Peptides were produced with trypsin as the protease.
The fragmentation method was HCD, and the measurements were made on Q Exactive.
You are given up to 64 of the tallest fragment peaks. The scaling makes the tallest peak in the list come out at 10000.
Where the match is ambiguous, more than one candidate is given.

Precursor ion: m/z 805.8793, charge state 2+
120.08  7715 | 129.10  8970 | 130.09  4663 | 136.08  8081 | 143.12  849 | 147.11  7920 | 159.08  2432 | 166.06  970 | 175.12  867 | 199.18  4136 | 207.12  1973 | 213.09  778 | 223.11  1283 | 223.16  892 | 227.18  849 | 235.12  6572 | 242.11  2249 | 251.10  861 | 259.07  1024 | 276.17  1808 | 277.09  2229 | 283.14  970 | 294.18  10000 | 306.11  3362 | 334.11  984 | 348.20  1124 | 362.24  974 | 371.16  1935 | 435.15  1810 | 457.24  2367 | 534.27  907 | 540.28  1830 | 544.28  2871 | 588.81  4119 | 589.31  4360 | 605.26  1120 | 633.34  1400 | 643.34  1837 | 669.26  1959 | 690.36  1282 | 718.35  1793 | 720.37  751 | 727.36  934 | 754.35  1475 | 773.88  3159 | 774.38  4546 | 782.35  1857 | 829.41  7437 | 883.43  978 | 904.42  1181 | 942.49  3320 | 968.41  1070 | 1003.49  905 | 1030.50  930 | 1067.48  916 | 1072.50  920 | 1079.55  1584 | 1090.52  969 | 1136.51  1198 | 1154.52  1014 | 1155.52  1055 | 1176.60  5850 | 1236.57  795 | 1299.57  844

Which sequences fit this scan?
TGM[+15.9949]EPHIGEVSYFK - 99%

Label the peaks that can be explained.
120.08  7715 immonium F | 129.10  8970 y1-18 | 130.09  4663 y1-17 | 136.08  8081 immonium Y | 143.12  849 unknown | 147.11  7920 y1 | 159.08  2432 b2 | 166.06  970 unknown | 175.12  867 unknown | 199.18  4136 unknown | 207.12  1973 PH-28 internal | 213.09  778 unknown | 223.11  1283 SY-28 internal | 223.16  892 unknown | 227.18  849 unknown | 235.12  6572 PH internal | 242.11  2249 b3-64 | 251.10  861 SY internal | 259.07  1024 M[+15.9949]E-18 internal | 276.17  1808 y2-18 | 277.09  2229 M[+15.9949]E internal | 283.14  970 unknown | 294.18  10000 y2 | 306.11  3362 b3 | 334.11  984 GM[+15.9949]E internal | 348.20  1124 PHI internal | 362.24  974 unknown | 371.16  1935 b4-64 | 435.15  1810 b4 | 457.24  2367 y3 | 534.27  907 unknown | 540.28  1830 y9(2+) | 544.28  2871 y4 | 588.81  4119 y10(2+) | 589.31  4360 y10(2+) isotope | 605.26  1120 b6-64 | 633.34  1400 PHIGEV internal | 643.34  1837 y5 | 669.26  1959 b6 | 690.36  1282 unknown | 718.35  1793 b7-64 | 720.37  751 unknown | 727.36  934 unknown | 754.35  1475 a7 | 773.88  3159 prec-64(2+) | 774.38  4546 prec-64(2+) isotope | 782.35  1857 b7 | 829.41  7437 y7 | 883.43  978 unknown | 904.42  1181 b9-64 | 942.49  3320 y8 | 968.41  1070 b9 | 1003.49  905 b10-64 | 1030.50  930 unknown | 1067.48  916 b10 | 1072.50  920 unknown | 1079.55  1584 y9 | 1090.52  969 b11-64 | 1136.51  1198 b11-18 | 1154.52  1014 b11 | 1155.52  1055 b11 isotope | 1176.60  5850 y10 | 1236.57  795 unknown | 1299.57  844 b12-18

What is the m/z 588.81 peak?
The peak at m/z 588.81 belongs to y10(2+), i.e. the last 10 residues (PHIGEVSYFK), charge 2+.

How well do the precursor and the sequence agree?
The m/z calculates to 805.8796, so the error is -0.4 ppm.

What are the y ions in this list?
y1, y2, y3, y4, y5, y7, y8, y9 and y10.

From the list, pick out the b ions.
b2, b3, b4, b6, b7, b9, b10 and b11.